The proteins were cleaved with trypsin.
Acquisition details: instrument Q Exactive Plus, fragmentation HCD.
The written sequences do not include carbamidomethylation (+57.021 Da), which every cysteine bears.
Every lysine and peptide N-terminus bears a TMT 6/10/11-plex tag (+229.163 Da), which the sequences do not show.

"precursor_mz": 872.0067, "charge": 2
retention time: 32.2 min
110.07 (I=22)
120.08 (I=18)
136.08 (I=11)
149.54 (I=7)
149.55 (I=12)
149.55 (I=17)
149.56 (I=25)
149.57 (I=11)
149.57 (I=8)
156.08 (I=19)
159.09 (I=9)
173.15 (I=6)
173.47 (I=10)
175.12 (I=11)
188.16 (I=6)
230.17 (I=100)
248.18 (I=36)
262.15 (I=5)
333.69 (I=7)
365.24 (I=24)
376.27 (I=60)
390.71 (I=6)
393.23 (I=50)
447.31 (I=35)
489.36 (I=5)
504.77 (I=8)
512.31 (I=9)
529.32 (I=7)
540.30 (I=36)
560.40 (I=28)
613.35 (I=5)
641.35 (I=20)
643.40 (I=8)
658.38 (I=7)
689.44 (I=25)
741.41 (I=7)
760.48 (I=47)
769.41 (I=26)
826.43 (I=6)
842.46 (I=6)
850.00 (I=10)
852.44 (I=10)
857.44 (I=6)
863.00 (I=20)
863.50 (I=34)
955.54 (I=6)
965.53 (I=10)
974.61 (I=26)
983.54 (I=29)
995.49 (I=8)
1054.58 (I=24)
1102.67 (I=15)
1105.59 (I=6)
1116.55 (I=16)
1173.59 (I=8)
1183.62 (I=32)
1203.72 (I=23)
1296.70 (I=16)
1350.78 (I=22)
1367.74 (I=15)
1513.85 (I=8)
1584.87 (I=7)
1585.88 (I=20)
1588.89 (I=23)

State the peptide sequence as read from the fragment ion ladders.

The precursor is at m/z 872.0067, its charge is 2+, and its neutral mass is 1741.999 Da.

y ions read from the C-terminal end; the starting point is water plus a proton (19.018):
y1 376.27: +357.25 = K(+229.16)
y2 447.31: +71.04 = A
y3 560.40: +113.09 = L/I
y4 689.44: +129.04 = E
y5 760.48: +71.04 = A
y7 974.61: +214.13 = a gap consistent with L/I + T
y8 1102.67: +128.06 = Q
y9 1203.72: +101.05 = T
y10 1350.78: +147.06 = F
MH+ - last y ion: 392.23 = Y with the terminal +229.16

Reading from the N-terminal end, the b series starts at a proton (1.007):
b1 393.23: +392.22 = Y with the terminal +229.16
b2 540.30: +147.07 = F
b3 641.35: +101.05 = T
b4 769.41: +128.06 = Q
b6 983.54: +214.13 = a gap consistent with L/I + T
b7 1054.58: +71.04 = A
b8 1183.62: +129.04 = E
b9 1296.70: +113.08 = L/I
b10 1367.74: +71.04 = A
MH+ minus water minus the last b ion: 357.26 = K(+229.16)

So far the sequence reads YFTQ[214.13 Da]AELAK, with masses in place of the unread parts. Mass does not tell L from I, so L stands for either.

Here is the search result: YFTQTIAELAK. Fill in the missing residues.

The gap of 214.13 is TI, calculated 214.132.
The peptide's calculated mass is 1742.002 Da.

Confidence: 0.99
Peak assignments: 120.08 is imm(F) | 136.08 is imm(Y) | 230.17 is cleaved tag | 365.24 is a_1 | 376.27 is y_1 | 393.23 is b_1 | 447.31 is y_2 | 512.31 is a_2 | 540.30 is b_2 | 560.40 is y_3 | 613.35 is a_3 | 641.35 is b_3 | 689.44 is y_4 | 741.41 is a_4 | 760.48 is y_5 | 769.41 is b_4 | 852.44 is b_5-18 | 863.00 is precursor-18^2+ | 863.50 is precursor-17^2+ | 955.54 is a_6 | 965.53 is b_6-18 | 974.61 is y_7 | 983.54 is b_6 | 1054.58 is b_7 | 1102.67 is y_8 | 1183.62 is b_8 | 1203.72 is y_9 | 1296.70 is b_9 | 1350.78 is y_10 | 1367.74 is b_10